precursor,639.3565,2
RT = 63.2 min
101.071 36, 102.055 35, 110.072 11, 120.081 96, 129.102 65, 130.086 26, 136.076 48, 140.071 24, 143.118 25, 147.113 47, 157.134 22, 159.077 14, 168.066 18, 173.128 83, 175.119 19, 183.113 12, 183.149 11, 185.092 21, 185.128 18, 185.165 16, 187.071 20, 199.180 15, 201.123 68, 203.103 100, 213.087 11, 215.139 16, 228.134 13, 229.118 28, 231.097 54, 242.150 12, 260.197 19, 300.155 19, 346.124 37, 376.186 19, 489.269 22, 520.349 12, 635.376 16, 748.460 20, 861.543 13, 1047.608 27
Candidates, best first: {"TEDALIDFLLK": "99%"}
PTMs: none | Formula: C59H96N12O19 | Monoisotopic mass: 1276.6915 Da | Precursor mass error: +5.5 ppm | Explained intensity: 68% | Protein's organism: Acetivibrio thermocellus | Precursor neutral mass: 1276.698 Da | Order not fixed by the main ion series: T1-E2, F8-L9
Assignments: imm(E) = 102.055, imm(F) = 120.081, y1-H2O = 129.102, y1-NH3 = 130.086, y1 = 147.113, AL-CO internal = 157.134, DA-CO internal = 159.077, AL internal = 185.128, DA internal = 187.071, ID-CO internal = 201.123, a2 = 203.103, b2-H2O = 213.087, ID internal = 229.118, b2 = 231.097, y2 = 260.197, DAL internal = 300.155, b3 = 346.124, IDF internal = 376.186, LIDF internal = 489.269, y4 = 520.349, y5 = 635.376, y6 = 748.460, y7 = 861.543, y9 = 1047.608

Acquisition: Conditions of this sample: organism: SEM1b microbial consortium (Ruminiclostridium thermocellum, Coprothermobacter proteolyticus, Methanothermobacter thermautotrophicus and others); material: cells from culture; medium: spruce cellulose medium; time: 23 h. Digestion of the proteins employed trypsin. The fragmentation method was HCD, and the measurements were made on Q Exactive.